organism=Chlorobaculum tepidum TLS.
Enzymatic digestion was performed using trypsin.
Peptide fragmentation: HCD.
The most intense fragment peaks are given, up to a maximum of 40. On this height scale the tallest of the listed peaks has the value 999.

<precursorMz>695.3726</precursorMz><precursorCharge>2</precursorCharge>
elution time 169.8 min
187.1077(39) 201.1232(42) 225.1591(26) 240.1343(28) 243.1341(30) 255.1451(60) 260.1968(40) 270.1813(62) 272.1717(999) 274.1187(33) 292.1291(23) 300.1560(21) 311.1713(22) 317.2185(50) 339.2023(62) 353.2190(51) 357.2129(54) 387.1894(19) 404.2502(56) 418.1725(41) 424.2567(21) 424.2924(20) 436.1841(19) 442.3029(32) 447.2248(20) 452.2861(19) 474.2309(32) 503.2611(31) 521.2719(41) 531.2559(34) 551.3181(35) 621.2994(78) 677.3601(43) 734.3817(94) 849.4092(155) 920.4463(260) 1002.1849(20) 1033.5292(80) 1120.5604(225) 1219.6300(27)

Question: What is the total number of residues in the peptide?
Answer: A total of 13 residues.

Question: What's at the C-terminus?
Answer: Arginine (R)

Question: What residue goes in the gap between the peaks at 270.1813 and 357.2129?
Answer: The peaks are 87.0316 apart, matching serine (S) with residue mass 87.0320.

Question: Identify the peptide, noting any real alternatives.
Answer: GLVSLADIFSDPR (prob. 99%)

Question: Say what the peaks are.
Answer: 187.1077: int(VS); 201.1232: int(SL); 255.1451: y2-NH3; 270.1813: b3; 272.1717: y2; 300.1560: int(LAD); 339.2023: b4-H2O; 357.2129: b4; 387.1894: int(SLAD); 447.2248: int(ADIF); 452.2861: b5-H2O; 474.2309: y4; 621.2994: y5; 734.3817: y6; 849.4092: y7; 920.4463: y8; 1033.5292: y9; 1120.5604: y10; 1219.6300: y11

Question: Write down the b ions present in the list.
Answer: b3 and b4.

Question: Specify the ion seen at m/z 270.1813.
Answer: The ion b3 gives the peak at m/z 270.1813; it corresponds to the first 3 residues (GLV), charge 1+.